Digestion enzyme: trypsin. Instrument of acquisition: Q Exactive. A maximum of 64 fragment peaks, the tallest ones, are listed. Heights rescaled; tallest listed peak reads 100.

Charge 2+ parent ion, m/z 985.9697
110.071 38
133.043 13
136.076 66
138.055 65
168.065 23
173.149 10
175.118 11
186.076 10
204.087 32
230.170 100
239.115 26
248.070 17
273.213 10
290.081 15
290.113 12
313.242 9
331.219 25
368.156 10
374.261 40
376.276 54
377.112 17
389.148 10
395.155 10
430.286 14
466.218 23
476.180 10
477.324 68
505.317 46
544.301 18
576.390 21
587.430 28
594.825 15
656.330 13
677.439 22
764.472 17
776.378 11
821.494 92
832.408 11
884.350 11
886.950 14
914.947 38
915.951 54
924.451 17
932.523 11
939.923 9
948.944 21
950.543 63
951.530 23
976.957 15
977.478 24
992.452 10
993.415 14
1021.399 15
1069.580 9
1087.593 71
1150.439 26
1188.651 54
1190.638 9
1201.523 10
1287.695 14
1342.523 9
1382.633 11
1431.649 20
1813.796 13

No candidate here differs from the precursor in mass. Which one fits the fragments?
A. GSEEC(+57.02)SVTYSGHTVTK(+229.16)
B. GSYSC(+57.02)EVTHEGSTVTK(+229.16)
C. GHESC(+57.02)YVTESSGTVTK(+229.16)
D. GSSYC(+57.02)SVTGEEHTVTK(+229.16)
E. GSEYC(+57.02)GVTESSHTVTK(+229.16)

Option B, GSYSC(+57.02)EVTHEGSTVTK(+229.16). For the b and y ions, the match counts are 4 for A, 17 for B, 6 for C, 5 for D and 4 for E.

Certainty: confident
Peak annotations: [(230.170, "tag ion"), (821.494, "y6"), (1087.593, "y8"), (477.324, "y2"), (136.076, "imm. Y"), (950.543, "y7"), (1188.651, "y9"), (376.276, "y1"), (110.071, "imm. H"), (1150.439, "b10"), (239.115, "internal-TH"), (677.439, "y4"), (948.944, "y15-NH3++"), (576.390, "y3"), (544.301, "y8++"), (377.112, "internal-SC(+57.02)E"), (248.070, "internal-SC(+57.02)"), (764.472, "y5"), (594.825, "y9++"), (976.957, "parent-H2O++"), (290.081, "internal-C(+57.02)E"), (1021.399, "b9"), (1287.695, "y10"), (993.415, "a9"), (133.043, "imm. C(cam)"), (290.113, "b3-H2O"), (932.523, "y7-H2O"), (832.408, "y13++"), (884.350, "b8"), (476.180, "internal-SC(+57.02)EV"), (389.148, "internal-C(+57.02)EV"), (368.156, "internal-THE"), (395.155, "b4"), (1069.580, "y8-H2O")]